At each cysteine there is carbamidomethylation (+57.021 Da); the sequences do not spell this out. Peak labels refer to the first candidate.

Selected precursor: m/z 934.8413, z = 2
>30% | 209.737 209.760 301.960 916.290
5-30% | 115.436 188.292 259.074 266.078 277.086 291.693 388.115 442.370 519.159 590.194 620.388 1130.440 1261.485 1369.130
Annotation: 259.074 = b2-18, 277.086 = b2, 388.115 = b3-18, 519.159 = b4-18, 590.194 = b5-18, 1130.440 = y10, 1261.485 = y11
Matches: {"EM[Oxidation]EMAMSGEDTMTDM[Oxidation]K": 0.30, "EM[Oxidation]EMAMSGEDTM[Oxidation]TDMK": 0.25}
The doubt is over which residue is modified.

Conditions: Species sampled: Arabidopsis thaliana. Sample details: strain: Columbia-0; genotype: wild type. Digest: trypsin. Spectra from Q Exactive HF, fragmentation method HCD.